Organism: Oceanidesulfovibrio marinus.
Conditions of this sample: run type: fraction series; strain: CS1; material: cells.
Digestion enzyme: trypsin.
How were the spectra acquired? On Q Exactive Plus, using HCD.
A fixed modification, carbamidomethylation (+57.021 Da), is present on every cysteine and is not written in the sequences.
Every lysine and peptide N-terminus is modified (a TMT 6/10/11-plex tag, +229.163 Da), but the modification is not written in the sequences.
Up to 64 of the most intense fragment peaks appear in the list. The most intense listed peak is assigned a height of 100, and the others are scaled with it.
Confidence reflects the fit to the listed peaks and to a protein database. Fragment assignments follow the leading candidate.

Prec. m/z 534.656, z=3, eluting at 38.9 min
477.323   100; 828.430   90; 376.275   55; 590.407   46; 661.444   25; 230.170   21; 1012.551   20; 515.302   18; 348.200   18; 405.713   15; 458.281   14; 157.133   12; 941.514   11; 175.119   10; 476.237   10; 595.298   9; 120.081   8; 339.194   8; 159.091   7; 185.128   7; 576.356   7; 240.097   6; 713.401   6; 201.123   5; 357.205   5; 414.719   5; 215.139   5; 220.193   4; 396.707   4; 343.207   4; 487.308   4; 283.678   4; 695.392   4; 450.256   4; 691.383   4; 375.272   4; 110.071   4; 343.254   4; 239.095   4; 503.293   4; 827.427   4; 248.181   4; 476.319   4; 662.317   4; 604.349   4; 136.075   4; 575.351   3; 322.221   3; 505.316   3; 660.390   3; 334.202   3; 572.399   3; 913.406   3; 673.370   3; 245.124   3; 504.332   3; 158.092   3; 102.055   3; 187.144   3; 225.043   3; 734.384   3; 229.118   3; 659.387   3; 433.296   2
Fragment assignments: y2 = 477.323 | b6 = 828.430 | y1 = 376.275 | y3 = 590.407 | y4 = 661.444 | tag ion = 230.170 | b8 = 1012.551 | b3 = 515.302 | b2 = 458.281 | int. IA-CO = 157.133 | b7 = 941.514 | int. IA = 185.128 | b5 = 713.401 | int. DI-CO = 201.123 | int. IT = 215.139 | a3 = 487.308 | b5-H2O = 695.392 | b1 = 343.254 | y4-H2O++ = 322.221 | y3-H2O = 572.399 | int. IT-CO = 187.144 | int. DI = 229.118
Ranking: {"LN(+0.98)GPTDIAITK": "99%"}
Explained intensity: 69%
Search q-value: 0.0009
From protein: Adenylosuccinate synthetase (purA, A0ABX6NJT5)
Residues: 323-333
Organism: Oceanidesulfovibrio marinus
Stretches of unproven order: P4-T5